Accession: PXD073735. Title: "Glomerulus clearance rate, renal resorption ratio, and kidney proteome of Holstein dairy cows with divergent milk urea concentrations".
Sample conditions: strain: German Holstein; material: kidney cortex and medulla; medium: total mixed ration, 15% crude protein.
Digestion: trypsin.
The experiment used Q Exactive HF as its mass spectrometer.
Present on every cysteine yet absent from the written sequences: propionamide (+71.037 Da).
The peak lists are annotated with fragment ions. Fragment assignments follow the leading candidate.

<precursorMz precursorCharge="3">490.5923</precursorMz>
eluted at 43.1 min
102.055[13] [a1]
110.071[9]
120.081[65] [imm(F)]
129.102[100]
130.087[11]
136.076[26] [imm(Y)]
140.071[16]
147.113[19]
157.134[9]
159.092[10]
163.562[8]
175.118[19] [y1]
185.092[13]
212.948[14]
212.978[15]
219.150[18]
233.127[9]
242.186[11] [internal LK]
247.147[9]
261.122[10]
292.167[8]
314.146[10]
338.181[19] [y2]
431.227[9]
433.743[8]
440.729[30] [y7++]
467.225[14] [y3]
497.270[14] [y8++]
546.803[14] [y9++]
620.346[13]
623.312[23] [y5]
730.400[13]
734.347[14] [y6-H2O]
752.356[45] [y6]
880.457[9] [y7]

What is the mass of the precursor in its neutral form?
1468.755 Da, calculated as (m/z − 1.00728) × 3.

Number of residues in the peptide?
It contains 12 residues.

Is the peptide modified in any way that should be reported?
No modifications to list.

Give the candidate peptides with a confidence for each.
1. ETFVLKEGVEYR: very high, 99%